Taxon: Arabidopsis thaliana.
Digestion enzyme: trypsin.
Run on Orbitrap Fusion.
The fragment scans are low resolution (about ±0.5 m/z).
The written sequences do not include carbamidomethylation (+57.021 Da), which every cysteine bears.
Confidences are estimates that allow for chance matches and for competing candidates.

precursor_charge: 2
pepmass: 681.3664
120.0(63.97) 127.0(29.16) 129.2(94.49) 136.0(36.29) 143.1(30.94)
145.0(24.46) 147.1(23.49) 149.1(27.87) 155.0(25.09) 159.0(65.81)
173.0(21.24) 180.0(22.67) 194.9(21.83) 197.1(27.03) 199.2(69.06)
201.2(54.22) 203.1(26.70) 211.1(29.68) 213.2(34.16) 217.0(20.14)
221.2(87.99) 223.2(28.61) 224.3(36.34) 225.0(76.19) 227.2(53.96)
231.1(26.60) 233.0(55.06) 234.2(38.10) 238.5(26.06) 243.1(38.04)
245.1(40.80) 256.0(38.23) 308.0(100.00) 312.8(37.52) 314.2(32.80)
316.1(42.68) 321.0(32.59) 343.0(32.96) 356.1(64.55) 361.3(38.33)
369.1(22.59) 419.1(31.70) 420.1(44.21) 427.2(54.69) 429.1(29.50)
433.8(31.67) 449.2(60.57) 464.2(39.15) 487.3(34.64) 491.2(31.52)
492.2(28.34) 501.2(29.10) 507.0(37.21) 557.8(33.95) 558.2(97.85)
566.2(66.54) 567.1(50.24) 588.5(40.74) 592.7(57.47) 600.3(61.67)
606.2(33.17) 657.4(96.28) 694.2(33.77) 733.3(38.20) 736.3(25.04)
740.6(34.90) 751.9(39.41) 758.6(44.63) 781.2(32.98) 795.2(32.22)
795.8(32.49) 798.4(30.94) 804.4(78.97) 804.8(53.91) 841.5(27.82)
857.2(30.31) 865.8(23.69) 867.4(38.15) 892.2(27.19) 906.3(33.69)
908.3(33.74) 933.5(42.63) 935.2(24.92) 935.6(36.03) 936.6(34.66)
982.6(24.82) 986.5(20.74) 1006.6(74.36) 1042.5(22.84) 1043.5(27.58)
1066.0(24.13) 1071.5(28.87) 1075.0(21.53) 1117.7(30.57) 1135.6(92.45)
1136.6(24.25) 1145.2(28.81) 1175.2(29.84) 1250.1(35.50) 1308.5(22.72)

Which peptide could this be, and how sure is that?
* ILEAMFVASQPR - 0.99

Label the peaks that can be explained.
y4	487.3
y6	657.4
y7	804.4
y8	935.6
y9	1006.6
y10	1135.6
b2	227.2
b3	356.1
b4	427.2
a2	199.2
y5 or b5	558.2
F immonium	120.0
y10 M+1	1136.6

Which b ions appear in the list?
b2, b3 and b4.

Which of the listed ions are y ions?
y4, y6, y7, y8, y9 and y10.

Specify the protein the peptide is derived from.
Mediator of RNA polymerase II transcription subunit 27 (MED27, Q8RWM3), residues 54 to 65; the same sequence is also encoded elsewhere (other genes: 1).

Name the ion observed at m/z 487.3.
The ion y4 accounts for m/z 487.3: the last 4 residues (SQPR), charge 1+.